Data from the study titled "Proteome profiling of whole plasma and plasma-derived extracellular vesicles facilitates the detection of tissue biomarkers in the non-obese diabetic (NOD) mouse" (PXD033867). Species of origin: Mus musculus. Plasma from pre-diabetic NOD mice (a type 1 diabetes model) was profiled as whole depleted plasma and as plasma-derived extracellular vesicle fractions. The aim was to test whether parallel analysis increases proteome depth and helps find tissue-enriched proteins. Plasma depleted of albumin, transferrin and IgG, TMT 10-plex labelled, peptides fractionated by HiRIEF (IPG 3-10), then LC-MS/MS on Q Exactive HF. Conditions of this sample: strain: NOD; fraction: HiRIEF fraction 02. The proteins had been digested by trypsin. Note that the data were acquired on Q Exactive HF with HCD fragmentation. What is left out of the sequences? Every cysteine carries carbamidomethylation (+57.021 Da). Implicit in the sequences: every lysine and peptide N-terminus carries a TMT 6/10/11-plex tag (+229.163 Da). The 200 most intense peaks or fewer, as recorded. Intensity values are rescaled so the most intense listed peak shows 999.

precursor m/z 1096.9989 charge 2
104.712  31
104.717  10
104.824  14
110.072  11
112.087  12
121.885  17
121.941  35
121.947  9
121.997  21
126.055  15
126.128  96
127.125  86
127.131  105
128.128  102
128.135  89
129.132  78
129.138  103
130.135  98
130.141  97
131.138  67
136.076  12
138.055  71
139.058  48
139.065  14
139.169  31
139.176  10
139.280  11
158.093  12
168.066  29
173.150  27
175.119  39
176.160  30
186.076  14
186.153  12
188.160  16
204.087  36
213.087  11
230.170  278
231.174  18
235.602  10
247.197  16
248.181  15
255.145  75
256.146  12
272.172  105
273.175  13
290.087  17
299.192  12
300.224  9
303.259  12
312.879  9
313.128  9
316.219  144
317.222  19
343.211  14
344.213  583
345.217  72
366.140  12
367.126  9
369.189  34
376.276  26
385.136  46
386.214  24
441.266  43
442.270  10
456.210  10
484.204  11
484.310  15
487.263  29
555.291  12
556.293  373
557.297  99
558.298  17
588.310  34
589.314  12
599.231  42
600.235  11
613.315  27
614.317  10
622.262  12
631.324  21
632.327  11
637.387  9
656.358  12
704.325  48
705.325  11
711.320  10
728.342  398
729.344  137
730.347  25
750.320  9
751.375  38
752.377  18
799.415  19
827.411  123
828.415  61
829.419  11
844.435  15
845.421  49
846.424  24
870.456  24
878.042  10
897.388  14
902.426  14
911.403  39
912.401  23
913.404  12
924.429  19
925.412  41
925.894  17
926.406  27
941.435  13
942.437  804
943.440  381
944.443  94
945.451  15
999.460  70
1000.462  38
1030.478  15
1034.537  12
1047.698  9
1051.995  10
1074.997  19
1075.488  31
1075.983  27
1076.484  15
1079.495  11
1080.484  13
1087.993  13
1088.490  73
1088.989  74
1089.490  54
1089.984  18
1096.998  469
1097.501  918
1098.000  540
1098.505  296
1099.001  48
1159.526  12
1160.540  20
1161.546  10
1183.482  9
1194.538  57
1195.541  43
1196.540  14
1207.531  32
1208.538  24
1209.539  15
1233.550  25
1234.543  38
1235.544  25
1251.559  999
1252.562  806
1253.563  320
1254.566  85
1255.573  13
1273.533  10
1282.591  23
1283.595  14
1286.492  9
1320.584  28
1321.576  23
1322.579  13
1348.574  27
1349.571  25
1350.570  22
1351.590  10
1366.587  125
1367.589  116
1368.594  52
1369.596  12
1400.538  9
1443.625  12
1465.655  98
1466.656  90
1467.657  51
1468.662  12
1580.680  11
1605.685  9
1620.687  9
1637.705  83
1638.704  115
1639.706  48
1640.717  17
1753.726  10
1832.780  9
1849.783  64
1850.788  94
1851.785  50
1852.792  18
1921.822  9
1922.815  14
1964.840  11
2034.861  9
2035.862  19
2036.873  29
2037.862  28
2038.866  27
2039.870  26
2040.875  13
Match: NPDGDVN(+0.98)GPWCYTTNPR [confident]
Monoisotopic mass: 2191.9796 Da
Mass error: +1.7 ppm
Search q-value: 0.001
From protein: Plasminogen (Plg, P20918)
Protein positions: 533-549
Residues whose order the peaks leave open: P9-W10
Interpreted peaks: immonium R-NH3 (112.09); tag reporter (126.13); tag reporter (127.13); tag reporter (127.13); tag reporter (128.13); tag reporter (128.14); tag reporter (129.13); tag reporter (129.14); tag reporter (130.14); tag reporter (130.14); tag reporter (131.14); immonium Y (136.08); y(1)-NH3 (158.09); y(1) (175.12); int. PD (213.09); intact tag (230.17); intact tag+i (231.17); y(2)-NH3 (255.15); y(2)-NH3+i (256.15); y(2) (272.17); y(2)+i (273.18); a(1) (316.22); a(1)+i (317.22); b(1) (344.21); b(1)+i (345.22); y(3)-NH3 (369.19); int. PDGD (385.14); y(3) (386.21); b(2) (441.27); b(2)+i (442.27); int. PDGDV (484.20); y(4) (487.26); b(3) (556.29); b(3)+i (557.30); b(3)+2i (558.30); y(5) (588.31); y(5)+i (589.31); int. PDGDVN(+0.98) (599.23); int. PDGDVN(+0.98)+i (600.24); b(4) (613.32); b(4)+i (614.32); b(5)-NH3 (711.32); b(5) (728.34); b(5)+i (729.34); b(5)+2i (730.35); y(6) (751.38); y(6)+i (752.38); a(6) (799.42); b(6) (827.41); b(6)+i (828.42); b(6)+2i (829.42); y(7) (911.40); y(7)+i (912.40); y(7)+2i (913.40); b(7)-H2O (924.43); b(7) (942.44); b(7)+i (943.44); b(7)+2i (944.44); b(7)+3i (945.45); b(8) (999.46); b(8)+i (1000.46); b(9)-NH3 (1079.50); precursor-H2O²⁺ (1087.99); precursor-NH3²⁺ (1088.49); precursor-NH3²⁺+i (1088.99); precursor-NH3²⁺+2i (1089.49); precursor-NH3²⁺+3i (1089.98); precursor²⁺ (1097.00); precursor²⁺+i (1097.50); precursor²⁺+2i (1098.00); precursor²⁺+3i (1098.51); y(9) (1194.54); y(9)+i (1195.54); y(9)+2i (1196.54); y(10)-H2O (1233.55); y(10)-NH3 (1234.54); y(10)-NH3+i (1235.54); y(10) (1251.56); y(10)+i (1252.56); y(10)+2i (1253.56); y(10)+3i (1254.57); b(10) (1282.59); b(10)+i (1283.60); y(11)-H2O (1348.57); y(11)-H2O+i (1349.57); y(11)-H2O+2i (1350.57); y(11) (1366.59); y(11)+i (1367.59); y(11)+2i (1368.59); y(11)+3i (1369.60); y(12) (1465.66); y(12)+i (1466.66); y(12)+2i (1467.66); y(12)+3i (1468.66); y(13) (1580.68); b(12) (1605.69); y(14)-NH3 (1620.69); y(14) (1637.71); y(14)+i (1638.70); y(14)+2i (1639.71); y(14)+3i (1640.72); y(16) (1849.78); y(16)+i (1850.79); y(16)+2i (1851.79); y(16)+3i (1852.79); b(15) (1921.82); b(15)+i (1922.82)